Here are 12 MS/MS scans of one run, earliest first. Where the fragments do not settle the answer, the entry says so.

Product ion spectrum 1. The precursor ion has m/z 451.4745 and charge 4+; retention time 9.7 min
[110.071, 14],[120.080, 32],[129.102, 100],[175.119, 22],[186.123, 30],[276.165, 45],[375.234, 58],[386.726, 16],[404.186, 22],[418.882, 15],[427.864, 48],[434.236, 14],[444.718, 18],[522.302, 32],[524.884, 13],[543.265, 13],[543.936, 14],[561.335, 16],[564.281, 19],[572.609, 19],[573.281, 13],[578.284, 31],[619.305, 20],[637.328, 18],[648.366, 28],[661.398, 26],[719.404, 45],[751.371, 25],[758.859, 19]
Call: ASKEDQQKHNDFVTR - 0.99
Precursor mass error: -1.0 ppm
Order not fixed by the main ion series: A1-K3, E4-K8
Assignments: 375.23: y3+; 427.86: b11+++; 276.17: y2+; 522.30: y4+; 120.08: Imm-F; 751.37: y6+; 175.12: y1+; 758.86: y12++; 564.28: y9-NH3++; 637.33: y5+; 444.72: y7++; 110.07: Imm-H

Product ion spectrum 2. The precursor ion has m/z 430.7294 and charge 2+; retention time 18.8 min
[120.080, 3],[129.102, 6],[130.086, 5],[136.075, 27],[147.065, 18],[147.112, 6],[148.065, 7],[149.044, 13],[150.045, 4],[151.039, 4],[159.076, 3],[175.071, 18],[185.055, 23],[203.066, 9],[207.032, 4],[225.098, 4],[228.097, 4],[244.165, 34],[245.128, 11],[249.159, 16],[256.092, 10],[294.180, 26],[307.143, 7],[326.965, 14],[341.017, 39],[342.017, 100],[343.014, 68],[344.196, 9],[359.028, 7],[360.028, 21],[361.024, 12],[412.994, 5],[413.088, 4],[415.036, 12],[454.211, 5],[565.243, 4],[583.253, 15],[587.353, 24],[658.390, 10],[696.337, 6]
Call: DSAPFVPK - 0.65; another sequence or form - 0.35
Assignments: 244.17: y2+; 294.18: y5++; 587.35: y5+; 185.06: b2-H2O+; 175.07: a2+; 256.09: b3-H2O+; 658.39: y6+; 203.07: b2+; 344.20: internal-PFV; 147.11: y1+; 696.34: b7-H2O+; 129.10: y1-H2O+; 130.09: y1-NH3+; 120.08: Imm-F

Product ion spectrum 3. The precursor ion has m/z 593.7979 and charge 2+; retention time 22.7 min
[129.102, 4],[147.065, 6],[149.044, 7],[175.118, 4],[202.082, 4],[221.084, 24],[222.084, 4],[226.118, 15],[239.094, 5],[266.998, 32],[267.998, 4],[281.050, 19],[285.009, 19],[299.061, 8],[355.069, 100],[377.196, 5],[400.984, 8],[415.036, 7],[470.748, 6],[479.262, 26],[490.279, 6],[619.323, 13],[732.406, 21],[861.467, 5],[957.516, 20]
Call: NDPQLELAMR - 0.99
Precursor mass error: +0.0 ppm
Order not fixed by the main ion series: N1-D2, P3-Q4, A8-M9
Assignments: 479.26: y8++; 732.41: y6+; 957.52: y8+; 619.32: y5+; 470.75: y8-NH3++; 490.28: y4+; 377.20: y3+; 202.08: a2+; 175.12: y1+

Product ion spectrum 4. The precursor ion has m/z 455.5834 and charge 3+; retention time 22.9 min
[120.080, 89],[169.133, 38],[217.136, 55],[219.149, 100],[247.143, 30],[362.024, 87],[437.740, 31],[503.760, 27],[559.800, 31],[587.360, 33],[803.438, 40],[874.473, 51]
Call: FVLMASEGLNKR - 0.90
Precursor mass error: +0.1 ppm
Order not fixed by the main ion series: F1-V2, L3-M4, S6-E7, G8-R12
Assignments: 219.15: a2+; 120.08: Imm-F; 874.47: y8+; 803.44: y7+; 587.36: y5+; 437.74: y8++; 559.80: y10++; 247.14: b2+

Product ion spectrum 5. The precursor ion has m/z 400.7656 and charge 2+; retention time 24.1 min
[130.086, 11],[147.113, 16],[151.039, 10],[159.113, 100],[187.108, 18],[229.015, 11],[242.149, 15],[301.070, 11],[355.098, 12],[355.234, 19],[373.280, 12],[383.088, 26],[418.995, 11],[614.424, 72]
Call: SVIQILK - 0.15; SVLQLLK - 0.15; another sequence or form - 0.70
Assignments, taking the likeliest candidate: 159.11: a2+; 614.42: y5+; 355.23: internal-IQI; 187.11: b2+; 147.11: y1+; 242.15: internal-IQ; 373.28: y3+; 130.09: y1-NH3+

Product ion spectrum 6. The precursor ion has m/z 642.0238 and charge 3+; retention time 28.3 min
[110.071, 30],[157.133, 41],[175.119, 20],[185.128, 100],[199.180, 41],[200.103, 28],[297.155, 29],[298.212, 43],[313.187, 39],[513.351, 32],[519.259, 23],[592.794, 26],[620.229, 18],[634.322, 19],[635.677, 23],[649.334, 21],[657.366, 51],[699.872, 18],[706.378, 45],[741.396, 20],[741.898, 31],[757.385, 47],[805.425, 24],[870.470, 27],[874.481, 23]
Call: LALIDDPAQLDVM[Oxidation]PLKR - 0.90
Precursor mass error: -0.2 ppm
Order not fixed by the main ion series: L1-A2, D6-L10, D11-M13, P14-K16
Assignments: 185.13: b2+; 757.39: y13++; 298.21: b3+; 157.13: a2+; 313.19: internal-AQL; 513.35: y4+; 297.16: internal-PAQ; 200.10: internal-AQ; 870.47: y15++; 874.48: y7+; 175.12: y1+; 699.87: y12++

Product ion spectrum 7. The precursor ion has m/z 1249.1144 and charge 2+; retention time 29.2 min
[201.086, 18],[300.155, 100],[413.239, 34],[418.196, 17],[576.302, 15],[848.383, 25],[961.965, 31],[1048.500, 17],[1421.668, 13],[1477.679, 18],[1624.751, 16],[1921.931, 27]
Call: AEVIYPISFGGSVETVNDASGTQR - 0.90
Precursor mass error: +0.4 ppm
Order not fixed by the main ion series: A1-E2, P6-S8, G10-E14, T15-V16, N17-R24
Assignments: 300.16: b3+; 413.24: b4+; 1921.93: y19+; 848.38: y8+; 201.09: b2+; 1477.68: y15+; 1048.50: y10+; 1624.75: y16+; 576.30: b5+

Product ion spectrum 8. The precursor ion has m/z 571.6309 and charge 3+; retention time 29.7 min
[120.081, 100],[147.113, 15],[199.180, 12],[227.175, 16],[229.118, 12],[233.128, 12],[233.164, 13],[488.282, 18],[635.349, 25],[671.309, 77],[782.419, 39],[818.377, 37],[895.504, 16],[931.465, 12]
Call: VRADNDFIFFNNLK - 0.90
Precursor mass error: +1.6 ppm
Order not fixed by the main ion series: V1-D6, N11-L13
Assignments: 120.08: b2-NH3++; 671.31: b6+; 782.42: y6+; 818.38: b7+; 635.35: y5+; 488.28: y4+; 895.50: y7+; 147.11: y1+; 931.47: b8+

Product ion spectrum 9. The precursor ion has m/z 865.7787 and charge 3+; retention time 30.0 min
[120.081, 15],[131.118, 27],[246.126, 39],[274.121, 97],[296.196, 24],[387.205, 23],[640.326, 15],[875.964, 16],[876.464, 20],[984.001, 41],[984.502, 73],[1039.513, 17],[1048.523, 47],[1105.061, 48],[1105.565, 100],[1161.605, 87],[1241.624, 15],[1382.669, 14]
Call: IC[Carbamidomethyl]ILETDVLRPELTAQYQGYGR - 0.90
Precursor mass error: -0.8 ppm
Order not fixed by the main ion series: T6-D7, V8-R10, P11-R22
Assignments: 1105.57: y19++ isotope; 274.12: b2+; 1161.61: y20++; 984.50: y17++ isotope; 1105.06: y19++; 1048.52: y18++; 984.00: y17++; 246.13: a2+; 387.21: b3+; 876.46: y15++ isotope; 1039.51: y18-H2O++; 875.96: y15++; 640.33: internal-PELTAQ; 1241.62: y21++; 1382.67: y12+

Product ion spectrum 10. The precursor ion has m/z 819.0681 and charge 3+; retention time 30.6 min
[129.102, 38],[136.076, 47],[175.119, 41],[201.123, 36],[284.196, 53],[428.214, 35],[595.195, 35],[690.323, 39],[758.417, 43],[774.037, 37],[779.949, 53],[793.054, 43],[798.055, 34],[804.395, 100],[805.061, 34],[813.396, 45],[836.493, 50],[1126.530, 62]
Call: not identified

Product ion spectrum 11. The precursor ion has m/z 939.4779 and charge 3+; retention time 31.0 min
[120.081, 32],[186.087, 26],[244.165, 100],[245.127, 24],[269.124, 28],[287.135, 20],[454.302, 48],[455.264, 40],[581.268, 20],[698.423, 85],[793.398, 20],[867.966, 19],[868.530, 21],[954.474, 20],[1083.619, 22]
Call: NATQTTLTEGGNGLNNFNTAVPFPIPK - 0.90
Precursor mass error: -0.8 ppm
Order not fixed by the main ion series: N1-A2, Q4-F17, N18-T19, A20-V21, P22-F23, P24-I25, P26-K27
Assignments: 244.17: y2+; 698.42: y6+; 454.30: y4+; 455.26: internal-PFPI; 120.08: Imm-F; 269.12: b3-H2O+; 186.09: b2+; 245.13: internal-PF; 1083.62: y10+; 868.53: y8+; 287.14: b3+

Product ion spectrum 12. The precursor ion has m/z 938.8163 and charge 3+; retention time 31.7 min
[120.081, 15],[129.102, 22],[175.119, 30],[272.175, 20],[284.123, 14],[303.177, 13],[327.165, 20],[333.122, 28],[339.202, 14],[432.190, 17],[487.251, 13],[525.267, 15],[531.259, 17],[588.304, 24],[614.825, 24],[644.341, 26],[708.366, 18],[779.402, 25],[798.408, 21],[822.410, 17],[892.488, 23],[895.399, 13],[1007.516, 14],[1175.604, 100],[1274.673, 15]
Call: TC[Carbamidomethyl]AVVIEPIQGESGVVPADLAYLEGAR - 0.90
Precursor mass error: +0.0 ppm
Order not fixed by the main ion series: T1-A3, E7-V15, P17-A18, Y22-E24, G25-A26
Assignments: 1175.60: y11+; 175.12: y1+; 333.12: b3+; 644.34: b6+; 779.40: y7+; 588.30: y11++; 892.49: y8+; 708.37: y6+; 531.26: b5+; 432.19: b4+; 1274.67: y12+; 525.27: internal-PIQGE; 339.20: internal-PIQ; 1007.52: y9+; 284.12: internal-PAD; 303.18: y3+

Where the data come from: Recorded for this sample: material: biological traces on historical clothing; extract: SDS-PAGE single band, trypsin digest. The peptides result from digestion with trypsin. Mass spectrometer: Orbitrap Astral.